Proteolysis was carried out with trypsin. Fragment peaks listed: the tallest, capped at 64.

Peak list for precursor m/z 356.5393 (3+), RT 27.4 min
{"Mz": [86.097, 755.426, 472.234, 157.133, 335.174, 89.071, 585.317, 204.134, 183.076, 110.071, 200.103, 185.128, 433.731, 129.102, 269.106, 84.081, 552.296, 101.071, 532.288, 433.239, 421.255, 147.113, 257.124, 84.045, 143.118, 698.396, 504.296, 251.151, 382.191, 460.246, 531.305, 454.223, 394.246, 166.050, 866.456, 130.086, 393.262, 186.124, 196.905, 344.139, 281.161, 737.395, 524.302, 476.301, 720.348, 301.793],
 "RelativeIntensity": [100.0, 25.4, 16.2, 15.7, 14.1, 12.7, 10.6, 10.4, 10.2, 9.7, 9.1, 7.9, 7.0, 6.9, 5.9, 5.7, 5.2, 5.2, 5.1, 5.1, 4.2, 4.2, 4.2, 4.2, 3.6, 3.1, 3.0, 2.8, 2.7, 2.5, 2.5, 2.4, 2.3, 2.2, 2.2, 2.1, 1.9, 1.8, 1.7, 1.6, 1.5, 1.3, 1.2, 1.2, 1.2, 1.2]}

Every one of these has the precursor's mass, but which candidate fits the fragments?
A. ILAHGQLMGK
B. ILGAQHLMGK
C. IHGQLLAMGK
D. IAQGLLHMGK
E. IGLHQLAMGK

IAQGLLHMGK, labeled D. The matched b and y ions number 3 for A, 4 for B, 4 for C, 8 for D and 4 for E.

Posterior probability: 0.99
Identified fragments:
84.045: Q-NH3 immonium
84.081: K-NH3 immonium
86.097: L/I immonium
101.071: Q immonium
110.071: H immonium
129.102: y1-H2O+
130.086: y1-NH3+
147.113: y1+
157.133: a2+
185.128: b2+
186.124: y2-H2O+
200.103: int AQ
204.134: y2+
251.151: int LH
257.124: int AQG
269.106: int HM
335.174: y3+
382.191: int LHM
421.255: int GLLH
433.731: y8-NH3++
454.223: y4-H2O+
472.234: y4+
585.317: y5+
698.396: y6+
755.426: y7+
866.456: y8-NH3+